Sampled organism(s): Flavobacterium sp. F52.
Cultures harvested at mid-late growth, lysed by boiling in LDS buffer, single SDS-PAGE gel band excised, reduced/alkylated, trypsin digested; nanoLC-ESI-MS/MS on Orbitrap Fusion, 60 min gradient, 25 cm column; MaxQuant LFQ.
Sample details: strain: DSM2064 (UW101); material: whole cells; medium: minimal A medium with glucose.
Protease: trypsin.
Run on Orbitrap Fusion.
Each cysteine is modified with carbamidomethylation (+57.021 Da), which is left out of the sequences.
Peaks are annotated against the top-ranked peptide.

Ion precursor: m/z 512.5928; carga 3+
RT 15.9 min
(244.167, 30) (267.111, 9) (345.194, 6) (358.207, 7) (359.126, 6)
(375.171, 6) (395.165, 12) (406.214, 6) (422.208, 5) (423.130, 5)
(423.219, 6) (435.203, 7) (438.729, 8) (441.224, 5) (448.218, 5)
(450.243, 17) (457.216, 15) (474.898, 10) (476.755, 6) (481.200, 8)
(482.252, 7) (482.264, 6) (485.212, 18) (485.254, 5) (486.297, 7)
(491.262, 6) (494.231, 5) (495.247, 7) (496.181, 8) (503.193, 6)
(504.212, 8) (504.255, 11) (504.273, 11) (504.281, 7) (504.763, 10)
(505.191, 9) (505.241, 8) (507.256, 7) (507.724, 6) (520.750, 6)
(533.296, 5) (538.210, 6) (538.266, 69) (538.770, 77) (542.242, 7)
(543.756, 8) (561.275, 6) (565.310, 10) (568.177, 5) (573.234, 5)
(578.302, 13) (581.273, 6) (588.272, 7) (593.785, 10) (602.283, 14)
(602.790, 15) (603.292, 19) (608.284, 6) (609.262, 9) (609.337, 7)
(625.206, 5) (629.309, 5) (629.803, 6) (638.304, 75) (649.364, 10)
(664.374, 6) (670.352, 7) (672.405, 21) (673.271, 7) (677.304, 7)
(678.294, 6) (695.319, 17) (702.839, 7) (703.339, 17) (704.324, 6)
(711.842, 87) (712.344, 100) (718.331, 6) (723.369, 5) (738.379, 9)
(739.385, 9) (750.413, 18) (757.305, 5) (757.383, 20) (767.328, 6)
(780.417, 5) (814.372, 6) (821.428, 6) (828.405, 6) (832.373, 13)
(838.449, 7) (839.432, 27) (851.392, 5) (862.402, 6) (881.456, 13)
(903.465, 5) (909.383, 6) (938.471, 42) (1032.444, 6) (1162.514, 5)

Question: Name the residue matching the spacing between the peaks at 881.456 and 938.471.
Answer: Peak-to-peak difference 57.015; matches glycine (G), residue mass 57.021.

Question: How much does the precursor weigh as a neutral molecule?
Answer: (m/z − 1.00728) × 3 = 1534.757 Da.

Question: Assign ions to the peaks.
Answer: 244.167 = y2, 358.207 = y3, 395.165 = int(AEHG), 435.203 = b8-H2O 2+, 441.224 = y7 2+, 474.898 = y12 3+, 485.212 = int(FAEH), 486.297 = y4, 507.256 = int(TYKN), 538.266 = y9 2+, 538.770 = y9 2+ isotope, 581.273 = b10-NH3 2+, 593.785 = y10-H2O 2+, 602.790 = y10 2+, 603.292 = y10 2+ isotope, 629.309 = y11-H2O 2+, 629.803 = y11-NH3 2+, 638.304 = y11 2+, 649.364 = y5, 695.319 = b12 2+, 702.839 = y12-H2O 2+, 703.339 = y12-NH3 2+, 711.842 = y12 2+, 712.344 = y12 2+ isotope, 750.413 = y6, 881.456 = y7, 938.471 = y8, 1032.444 = b9-H2O

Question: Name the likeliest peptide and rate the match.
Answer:
1. IFAEHGMTYKNPK: 99%